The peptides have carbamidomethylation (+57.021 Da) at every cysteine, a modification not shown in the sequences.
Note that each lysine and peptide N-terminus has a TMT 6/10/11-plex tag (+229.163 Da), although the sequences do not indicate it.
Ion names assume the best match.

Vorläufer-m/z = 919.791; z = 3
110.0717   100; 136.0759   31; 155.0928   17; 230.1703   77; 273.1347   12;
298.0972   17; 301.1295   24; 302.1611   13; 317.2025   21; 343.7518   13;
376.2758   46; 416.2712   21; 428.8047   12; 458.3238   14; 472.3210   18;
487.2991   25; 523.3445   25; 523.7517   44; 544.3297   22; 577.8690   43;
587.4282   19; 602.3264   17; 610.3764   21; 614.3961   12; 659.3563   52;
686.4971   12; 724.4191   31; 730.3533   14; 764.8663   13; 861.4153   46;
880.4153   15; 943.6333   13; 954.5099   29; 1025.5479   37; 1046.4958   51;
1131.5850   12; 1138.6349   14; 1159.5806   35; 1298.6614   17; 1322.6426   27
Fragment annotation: 376.2758 = y1 +K; 523.3445 = y2 +F; 610.3764 = y3 +S; 724.4191 = y4 +N; 954.5099 = y6 +TE; 1025.5479 = y7 +A; 1138.6349 = y8 +I; 1298.6614 = y9 +C; 317.2025 = b1 +S; 416.2712 = b2 +V; 544.3297 = b3 +Q; 659.3563 = b4 +D; 861.4153 = b6 +SD; 1046.4958 = b8 +QG; 1159.5806 = b9 +L; 1322.6426 = b10 +Y; 730.3533 = b11++ +H; 1131.5850 = a9; 273.1347 = int(YH-CO); 298.0972 = int(HC); 301.1295 = int(YH); 110.0717 = imm(H); 136.0759 = imm(Y); 230.1703 = tag ion
Proposed peptide: SVQDSDQGLYHCIATENSFK
Estimated probability: 99%
Modified residues: only the fixed ones; Calculated mass: 2756.3481 Da; Share of listed intensity explained: 72%; Cleavages seen: 16 of 19; Stretches of unproven order: S5-D6, Q7-G8, T15-E16

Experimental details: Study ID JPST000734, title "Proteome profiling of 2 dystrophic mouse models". The sample analysed here came from Mus musculus. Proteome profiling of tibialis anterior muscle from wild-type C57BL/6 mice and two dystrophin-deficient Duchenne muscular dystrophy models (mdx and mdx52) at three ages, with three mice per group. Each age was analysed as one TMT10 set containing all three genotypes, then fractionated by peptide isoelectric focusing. Conditions of this sample: strain: C57BL/6 background; material: tibialis anterior muscle; health: mixed: healthy and Duchenne muscular dystrophy models; time: 80 weeks of age; multiplexed genotypes: wild type, mdx, mdx52 (3 mice each); fraction: IEF fraction 46. The enzyme used for digestion was trypsin. The instrument was Q Exactive, and the fragmentation method was HCD.